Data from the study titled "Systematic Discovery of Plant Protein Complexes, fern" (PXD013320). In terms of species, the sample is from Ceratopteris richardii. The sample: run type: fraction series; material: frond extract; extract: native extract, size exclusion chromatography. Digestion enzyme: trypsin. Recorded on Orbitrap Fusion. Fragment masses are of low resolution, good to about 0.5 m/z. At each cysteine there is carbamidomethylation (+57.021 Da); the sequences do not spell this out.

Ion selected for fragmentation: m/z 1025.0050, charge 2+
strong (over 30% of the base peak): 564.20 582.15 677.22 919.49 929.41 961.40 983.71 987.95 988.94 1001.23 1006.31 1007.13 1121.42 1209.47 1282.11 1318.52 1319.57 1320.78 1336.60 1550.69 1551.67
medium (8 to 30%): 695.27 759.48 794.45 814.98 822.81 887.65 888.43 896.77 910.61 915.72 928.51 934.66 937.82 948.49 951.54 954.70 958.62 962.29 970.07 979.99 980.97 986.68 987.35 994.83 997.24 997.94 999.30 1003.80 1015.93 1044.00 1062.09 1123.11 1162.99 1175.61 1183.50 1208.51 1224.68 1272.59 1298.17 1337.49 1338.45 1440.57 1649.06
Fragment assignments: y11 1121.42, y12 +S 1208.51, y13 +Q 1336.60, y15 +TI 1550.69, b8 928.51, b5-H2O 582.15, b6-H2O 695.27, b8-H2O 910.61, b12-H2O 1224.68, b14-H2O 1440.57, precursor-H2O^2 1015.93, y13 M+1 1337.49, y15 M+1 1551.67
Best match: EQQITIQSSGGLSESDIEK
Match probability: 90%
Chemical formula: C84H141N23O36 | Intensity explained: 23% | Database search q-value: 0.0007 | Observed mass: 2047.995 Da